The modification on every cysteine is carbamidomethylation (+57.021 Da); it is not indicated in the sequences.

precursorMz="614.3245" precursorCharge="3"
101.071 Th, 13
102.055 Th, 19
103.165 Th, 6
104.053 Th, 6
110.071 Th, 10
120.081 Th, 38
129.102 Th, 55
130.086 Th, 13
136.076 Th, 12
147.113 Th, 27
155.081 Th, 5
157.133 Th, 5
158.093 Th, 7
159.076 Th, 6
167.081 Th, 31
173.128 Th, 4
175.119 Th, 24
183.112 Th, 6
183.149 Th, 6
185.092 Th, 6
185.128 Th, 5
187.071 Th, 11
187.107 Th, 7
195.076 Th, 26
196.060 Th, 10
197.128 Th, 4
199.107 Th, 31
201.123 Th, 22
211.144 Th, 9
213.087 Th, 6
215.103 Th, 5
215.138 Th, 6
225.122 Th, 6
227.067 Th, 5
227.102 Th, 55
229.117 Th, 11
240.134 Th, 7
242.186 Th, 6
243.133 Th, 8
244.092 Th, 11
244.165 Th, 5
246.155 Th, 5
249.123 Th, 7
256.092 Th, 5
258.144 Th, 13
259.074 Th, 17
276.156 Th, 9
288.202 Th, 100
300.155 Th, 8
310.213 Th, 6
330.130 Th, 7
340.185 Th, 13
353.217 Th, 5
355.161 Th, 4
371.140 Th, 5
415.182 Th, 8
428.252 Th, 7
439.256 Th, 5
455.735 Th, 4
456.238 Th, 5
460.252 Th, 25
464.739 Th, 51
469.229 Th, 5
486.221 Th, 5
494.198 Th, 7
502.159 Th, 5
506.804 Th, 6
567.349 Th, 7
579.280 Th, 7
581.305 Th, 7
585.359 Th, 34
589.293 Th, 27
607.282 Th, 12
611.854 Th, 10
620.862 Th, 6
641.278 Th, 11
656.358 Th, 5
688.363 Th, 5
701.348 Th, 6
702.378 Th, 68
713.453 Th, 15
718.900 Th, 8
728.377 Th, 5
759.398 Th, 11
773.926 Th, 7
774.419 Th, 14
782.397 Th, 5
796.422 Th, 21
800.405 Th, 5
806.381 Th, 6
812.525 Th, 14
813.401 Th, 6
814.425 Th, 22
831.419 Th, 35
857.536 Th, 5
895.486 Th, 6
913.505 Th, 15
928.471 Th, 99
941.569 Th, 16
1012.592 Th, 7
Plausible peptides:
* LKGEIDASVPELEGDLR | high
PTMs: none
Formula: C79H133N21O29
Calculated monoisotopic mass: 1839.9578 Da
Error: -3.3 ppm
Backbone bonds with an ion: 11 of 16
From protein: Neuroblast differentiation-associated protein AHNAK (AHNAK, Q09666)
Location: 1795-1811
Precursor neutral mass: 1839.952 Da
Stretches of unproven order: L1-K2, G3-E4, I5-D6, A7-S8, G14-D15
Peak identities: 175.12 is y1 +R; 288.20 is y2 +L; 460.25 is y4 +GD; 589.29 is y5 +E; 702.38 is y6 +L; 831.42 is y7 +E; 928.47 is y8 +P; 464.74 is y8++; 242.19 is b2 +LK; 428.25 is b4 +GE; 656.36 is b6 +ID; 814.43 is b8 +AS; 913.51 is b9 +V; 158.09 is y1-NH3; 813.40 is y7-H2O; 455.74 is y8-H2O++; 796.42 is b8-H2O; 895.49 is b9-H2O; 240.13 is int ASV-H2O; 258.14 is int ASV; 300.16 is int GEI; 340.19 is int PEL; 415.18 is int GEID; 439.26 is int VPEL; 469.23 is int PELE; 641.28 is int PELEGD; 102.06 is imm. E; 456.24 is y8-H2O++ 13C

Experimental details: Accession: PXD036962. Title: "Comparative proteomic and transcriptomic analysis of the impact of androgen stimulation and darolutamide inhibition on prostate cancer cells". The sample was prepared from Homo sapiens. Experimental condition: strain: VCaP; material: prostate cancer cell line. The protease used was trypsin. Spectra were acquired by HCD fragmentation; the instrument was Q Exactive Plus.